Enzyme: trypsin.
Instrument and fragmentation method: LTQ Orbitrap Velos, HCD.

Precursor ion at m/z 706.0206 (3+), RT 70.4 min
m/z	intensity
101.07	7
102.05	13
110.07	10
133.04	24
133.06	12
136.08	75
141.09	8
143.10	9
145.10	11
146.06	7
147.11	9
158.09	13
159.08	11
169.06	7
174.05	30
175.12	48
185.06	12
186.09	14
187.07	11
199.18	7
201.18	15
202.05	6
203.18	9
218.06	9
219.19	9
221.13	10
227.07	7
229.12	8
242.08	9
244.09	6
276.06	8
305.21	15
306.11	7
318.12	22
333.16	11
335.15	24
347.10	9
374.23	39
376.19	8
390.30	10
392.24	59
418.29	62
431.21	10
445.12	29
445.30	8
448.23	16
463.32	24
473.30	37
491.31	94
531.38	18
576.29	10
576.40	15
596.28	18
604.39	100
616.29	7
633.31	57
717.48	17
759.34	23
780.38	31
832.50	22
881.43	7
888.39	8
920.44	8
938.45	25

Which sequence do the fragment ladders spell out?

Taking the precursor at m/z 706.0206 with its charge of 3+, we get a neutral mass of 2115.040 Da.

y series, read from the C-terminus, beginning at water plus a proton (19.018):
y1 175.12: +156.10 = R
y2 335.15: +160.03 = C(+57.02)
y3 448.23: +113.08 = L/I
y4 576.29: +128.06 = Q
y5 633.31: +57.02 = G
y6 780.38: +147.07 = F
y7 881.43: +101.05 = T
y8 938.45: +57.02 = G
The last y ion falls 1177.60 short of MH+, which corresponds to a gap (residues unknown)

The b ladder begins at 1.007 (a proton) and is read from the N-terminus:
b1 392.24: +391.23 = S with the terminal +304.21
b2 491.31: +99.07 = V
b3 604.39: +113.08 = L/I
b4 717.48: +113.09 = L/I
b5 832.50: +115.02 = D

Between the cleavages of b 832.50 and y 938.45, by the precursor mass: 346.10 = a gap that fits C(+57.02) + W (order open)

Together the steps give (+304.21)-SVLLD{346.10}GTFGQLC(+57.02)R, with each open stretch written as its mass. Leu and Ile weigh the same, so both are written L.

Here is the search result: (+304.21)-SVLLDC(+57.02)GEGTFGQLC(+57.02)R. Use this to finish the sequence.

- C(+57.02)GE: calculated 346.095, observed 346.10
Whole peptide: calculated 2115.040 Da, measured 2115.040.

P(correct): 0.99
Identified fragments:
m/z 175.12: y1
m/z 335.15: y2
m/z 448.23: y3
m/z 576.29: y4
m/z 633.31: y5
m/z 780.38: y6
m/z 881.43: y7
m/z 938.45: y8
m/z 392.24: b1
m/z 491.31: b2
m/z 604.39: b3
m/z 717.48: b4
m/z 832.50: b5
m/z 158.09: y1-17
m/z 318.12: y2-17
m/z 431.21: y3-17
m/z 616.29: y5-17
m/z 920.44: y8-18
m/z 473.30: b2-18
m/z 463.32: a2
m/z 576.40: a3
m/z 159.08: internal GT
m/z 169.06: internal GE-18
m/z 186.09: internal GQ
m/z 187.07: internal GE
m/z 218.06: internal C(+57.02)G
m/z 229.12: internal LD
m/z 244.09: internal GEG
m/z 276.06: internal DC(+57.02)
m/z 333.16: internal FGQ
m/z 347.10: internal C(+57.02)GE
m/z 101.07: Q immonium
m/z 102.05: E immonium
m/z 133.04: C(cam) immonium
m/z 305.21: tag ion